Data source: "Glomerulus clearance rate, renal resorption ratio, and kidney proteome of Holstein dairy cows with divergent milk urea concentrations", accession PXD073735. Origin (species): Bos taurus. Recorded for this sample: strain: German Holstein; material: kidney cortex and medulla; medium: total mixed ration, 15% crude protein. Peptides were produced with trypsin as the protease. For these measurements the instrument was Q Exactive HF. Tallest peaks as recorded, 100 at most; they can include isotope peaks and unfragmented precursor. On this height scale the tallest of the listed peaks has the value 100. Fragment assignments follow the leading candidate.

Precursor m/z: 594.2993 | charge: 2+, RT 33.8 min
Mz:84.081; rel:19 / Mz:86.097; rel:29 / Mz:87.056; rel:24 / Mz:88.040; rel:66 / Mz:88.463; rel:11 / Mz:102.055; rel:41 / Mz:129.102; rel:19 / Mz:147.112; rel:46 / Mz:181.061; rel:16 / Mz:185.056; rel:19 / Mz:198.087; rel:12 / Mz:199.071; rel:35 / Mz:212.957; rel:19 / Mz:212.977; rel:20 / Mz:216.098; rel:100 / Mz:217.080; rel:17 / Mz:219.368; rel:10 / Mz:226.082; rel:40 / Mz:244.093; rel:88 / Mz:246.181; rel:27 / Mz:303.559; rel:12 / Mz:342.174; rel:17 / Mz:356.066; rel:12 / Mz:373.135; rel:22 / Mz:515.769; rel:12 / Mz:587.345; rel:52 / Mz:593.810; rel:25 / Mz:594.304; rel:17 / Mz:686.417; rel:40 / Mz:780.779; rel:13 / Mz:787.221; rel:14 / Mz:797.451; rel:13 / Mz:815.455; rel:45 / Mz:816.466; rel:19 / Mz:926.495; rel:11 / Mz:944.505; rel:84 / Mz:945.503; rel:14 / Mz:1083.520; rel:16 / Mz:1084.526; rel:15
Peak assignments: [(147.112, "y1 +K"), (246.181, "y2 +V"), (587.345, "y5 +NNL"), (686.417, "y6 +V"), (815.455, "y7 +E"), (944.505, "y8 +E"), (244.093, "b2 +NE"), (373.135, "b3 +E"), (129.102, "y1-18"), (797.451, "y7-18"), (926.495, "y8-18"), (226.082, "b2-18"), (87.056, "a1"), (216.098, "a2"), (342.174, "NNL internal"), (84.081, "imm K-17"), (86.097, "imm L/I"), (102.055, "imm E"), (945.503, "y8 isotope")]
Proposed sequence: NEEEVNNLVK (prob. 99%)
Calculated mass: 1186.5830 Da | Precursor mass error: +0.9 ppm | Share of listed intensity explained: 66% | Protein's organism: Bos taurus | Precursor neutral mass: 1186.584 Da